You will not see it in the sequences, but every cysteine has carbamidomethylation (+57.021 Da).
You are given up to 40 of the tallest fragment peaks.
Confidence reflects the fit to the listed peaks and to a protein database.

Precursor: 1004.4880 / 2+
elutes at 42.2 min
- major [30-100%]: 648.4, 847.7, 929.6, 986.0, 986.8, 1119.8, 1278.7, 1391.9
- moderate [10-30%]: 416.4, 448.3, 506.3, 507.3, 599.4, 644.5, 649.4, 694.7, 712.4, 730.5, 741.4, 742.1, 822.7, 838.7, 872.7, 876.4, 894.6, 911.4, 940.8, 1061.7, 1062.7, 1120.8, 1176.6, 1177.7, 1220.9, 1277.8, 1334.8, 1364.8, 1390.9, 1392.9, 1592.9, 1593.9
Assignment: GAGEPDFNTPQHIIDAAVR - near certain, 99%
Theoretical neutral mass: 2006.9810 Da | Precursor error: -9.7 ppm | Matched intensity: 40% | Backbone bonds with an ion: 8 of 18 | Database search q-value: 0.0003 | Protein: Aspartate aminotransferase (aspB, P53001) | Location: 36-54 | Precursor neutral mass: 2006.961 Da | Cleavage: one end was not made by the enzyme | Residues whose order the peaks leave open: G1-A2, G3-E4, P5-F7, P10-Q11, H12-I13, I14-D15, A16-R19
Interpreted peaks: 847.7 [y15++]; 1119.8 [y10]; 416.4 [y4]; 940.8 [y17++]; 1592.9 [b15]; 838.7 [y15-H2O++]; 1220.9 [y11]; 894.6 [y8]; 1120.8 [y10 13C]; 1364.8 [b13]; 644.5 [y6]; 1334.8 [y12]; 1593.9 [b15 13C]

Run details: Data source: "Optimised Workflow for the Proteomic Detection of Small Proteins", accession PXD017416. The origin of the sample is Bacillus subtilis subsp. subtilis str. 168. Experimental condition: strain: 168 trp+; material: cells (intracellular proteins); extract: Arg-C digest; method: LTQ Orbitrap Elite, CID. Precursor fragmentation: CID. Expect fragment mass errors of up to 0.5 m/z.